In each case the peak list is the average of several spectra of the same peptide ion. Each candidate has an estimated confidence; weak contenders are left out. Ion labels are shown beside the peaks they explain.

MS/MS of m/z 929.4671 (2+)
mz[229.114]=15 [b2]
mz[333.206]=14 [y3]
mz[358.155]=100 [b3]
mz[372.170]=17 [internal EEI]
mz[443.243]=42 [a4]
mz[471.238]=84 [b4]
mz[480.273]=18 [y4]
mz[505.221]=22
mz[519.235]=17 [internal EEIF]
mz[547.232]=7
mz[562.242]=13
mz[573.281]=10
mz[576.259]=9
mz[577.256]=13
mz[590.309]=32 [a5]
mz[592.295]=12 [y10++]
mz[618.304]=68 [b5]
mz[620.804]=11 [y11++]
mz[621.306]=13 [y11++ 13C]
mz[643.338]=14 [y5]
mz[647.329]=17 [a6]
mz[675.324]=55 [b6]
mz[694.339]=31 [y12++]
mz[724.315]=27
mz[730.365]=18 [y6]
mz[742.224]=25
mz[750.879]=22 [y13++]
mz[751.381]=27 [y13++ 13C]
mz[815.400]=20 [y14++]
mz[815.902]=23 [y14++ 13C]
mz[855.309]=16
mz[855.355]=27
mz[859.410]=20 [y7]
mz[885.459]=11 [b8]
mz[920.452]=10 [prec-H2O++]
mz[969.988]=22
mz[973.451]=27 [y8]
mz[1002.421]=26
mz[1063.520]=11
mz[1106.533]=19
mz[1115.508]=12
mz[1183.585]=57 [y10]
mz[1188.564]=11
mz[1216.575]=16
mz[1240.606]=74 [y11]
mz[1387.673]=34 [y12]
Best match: VEEIFGPINESYFSVK (0.99)
Formula: C87H128N18O27
Order taken from the database: V1-E2, P7-I8, S14-K16

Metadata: Species of origin: Zea mays. Fragmentation used: CID.